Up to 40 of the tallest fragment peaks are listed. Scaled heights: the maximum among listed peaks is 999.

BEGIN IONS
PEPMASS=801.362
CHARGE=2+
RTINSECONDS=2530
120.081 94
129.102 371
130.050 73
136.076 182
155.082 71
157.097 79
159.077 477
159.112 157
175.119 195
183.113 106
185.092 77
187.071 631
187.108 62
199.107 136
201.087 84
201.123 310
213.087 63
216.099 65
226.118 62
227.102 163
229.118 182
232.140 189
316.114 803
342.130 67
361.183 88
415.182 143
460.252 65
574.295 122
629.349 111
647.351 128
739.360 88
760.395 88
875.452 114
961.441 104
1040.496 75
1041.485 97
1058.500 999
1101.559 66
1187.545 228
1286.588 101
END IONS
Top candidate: DAEVEPSNWNVEGR
Reliability: very high
Cleavages seen: 10 of 13; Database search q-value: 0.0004; Neutral mass: 1600.709 Da
Identified fragments: int. PS-CO = 157.097, a2 = 159.077, y1 = 175.119, int. PS = 185.092, b2 = 187.071, int. EP-CO = 199.107, int. AE = 201.087, int. EV-CO = 201.123, int. EP = 227.102, int. EV = 229.118, y2 = 232.140, b3 = 316.114, y3 = 361.183, b4 = 415.182, y4 = 460.252, y5 = 574.295, y8 = 961.441, y9-H2O = 1040.496, y9 = 1058.500, y10 = 1187.545

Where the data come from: Conditions of this sample: material: conidial surface peptides (trypsin shaving); medium: potato dextrose agar. Digest: trypsin. The instrument in this experiment was Q Exactive HF.